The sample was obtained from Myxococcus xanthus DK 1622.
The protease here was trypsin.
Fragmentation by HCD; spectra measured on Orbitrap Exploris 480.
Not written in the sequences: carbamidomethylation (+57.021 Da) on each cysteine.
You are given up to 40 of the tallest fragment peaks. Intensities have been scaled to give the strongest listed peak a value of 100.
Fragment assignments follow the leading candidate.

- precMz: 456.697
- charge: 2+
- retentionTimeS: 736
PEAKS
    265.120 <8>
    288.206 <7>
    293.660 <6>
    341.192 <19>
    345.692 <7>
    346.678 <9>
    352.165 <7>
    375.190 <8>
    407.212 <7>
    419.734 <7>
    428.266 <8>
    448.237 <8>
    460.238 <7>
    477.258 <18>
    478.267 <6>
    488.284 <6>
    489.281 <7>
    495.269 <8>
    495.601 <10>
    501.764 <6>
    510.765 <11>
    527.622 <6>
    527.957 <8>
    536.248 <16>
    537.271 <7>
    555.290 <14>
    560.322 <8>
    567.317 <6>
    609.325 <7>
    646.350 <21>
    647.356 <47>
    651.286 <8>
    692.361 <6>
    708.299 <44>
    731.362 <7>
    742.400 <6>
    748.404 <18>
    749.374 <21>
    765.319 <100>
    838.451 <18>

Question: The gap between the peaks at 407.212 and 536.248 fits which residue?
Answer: Taking the difference yields 129.036, in agreement with glutamate (E), residue mass 129.043.

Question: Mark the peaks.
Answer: 407.212 -> y3 +MTR, 536.248 -> y4 +E, 651.286 -> y5 +D, 708.299 -> y6 +G, 765.319 -> y7 +G

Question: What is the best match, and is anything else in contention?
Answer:
* FGGDEMTR	0.99
Looks chimeric with: NKPHVNIGTIGHVDHGK, 4+, precursor 456.50. Ions: 341.192 -> y3, 477.258 -> b4, 555.290 -> y5, 749.374 -> y7